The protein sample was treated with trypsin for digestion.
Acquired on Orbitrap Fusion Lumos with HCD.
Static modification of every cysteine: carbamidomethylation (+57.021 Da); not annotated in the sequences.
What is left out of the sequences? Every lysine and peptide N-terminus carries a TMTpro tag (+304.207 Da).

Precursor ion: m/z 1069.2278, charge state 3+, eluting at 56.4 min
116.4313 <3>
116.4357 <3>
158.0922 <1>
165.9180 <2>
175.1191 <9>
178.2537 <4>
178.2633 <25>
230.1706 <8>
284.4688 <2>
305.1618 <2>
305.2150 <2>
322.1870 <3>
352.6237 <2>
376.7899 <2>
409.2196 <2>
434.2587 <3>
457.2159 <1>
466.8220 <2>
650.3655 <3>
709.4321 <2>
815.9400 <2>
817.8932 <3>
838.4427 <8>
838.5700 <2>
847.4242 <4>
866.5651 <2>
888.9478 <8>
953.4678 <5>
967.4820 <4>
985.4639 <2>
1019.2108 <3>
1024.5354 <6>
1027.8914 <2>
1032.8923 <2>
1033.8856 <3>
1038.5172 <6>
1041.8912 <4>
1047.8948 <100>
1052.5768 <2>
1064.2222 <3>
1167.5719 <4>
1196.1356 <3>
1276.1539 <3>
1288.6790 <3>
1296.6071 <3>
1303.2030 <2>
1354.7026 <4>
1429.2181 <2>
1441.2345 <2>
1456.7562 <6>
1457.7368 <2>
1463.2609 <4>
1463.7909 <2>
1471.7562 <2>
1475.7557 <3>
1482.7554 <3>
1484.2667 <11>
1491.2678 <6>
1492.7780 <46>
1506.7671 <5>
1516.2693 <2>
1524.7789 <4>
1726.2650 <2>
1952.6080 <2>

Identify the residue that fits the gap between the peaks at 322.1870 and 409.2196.
The separation is 87.0326, consistent with serine (S) at residue mass 87.0320.

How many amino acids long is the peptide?
Length: 21 residues.

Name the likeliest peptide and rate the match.
#1 EKLQEEM(ox)LQREEAESTLQSFR (confidence 99%)

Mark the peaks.
175.1191 = y1, 322.1870 = y2, 409.2196 = y3, 650.3655 = y5, 838.4427 = y7, 967.4820 = y8, 1038.5172 = y9, 1167.5719 = y10, 1296.6071 = y11, 847.4242 = y14^2, 985.4639 = y16^2, 434.2587 = b1, 866.5651 = b2, 1516.2693 = b20^2, 158.0922 = y1-NH3, 305.1618 = y2-NH3, 953.4678 = y16-CH4SO^2, 838.5700 = a2, 1047.8948 = precursor-CH4SO^3, 305.2150 = whole tag

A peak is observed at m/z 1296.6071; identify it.
Peak at m/z 1296.6071, assigned y11: the last 11 residues (EEAESTLQSFR), charge 1+.

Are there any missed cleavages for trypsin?
Total missed: 2 (after K2 and R10).

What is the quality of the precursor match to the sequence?
m/z calculated: 1069.2267. Resulting error: +1.1 ppm.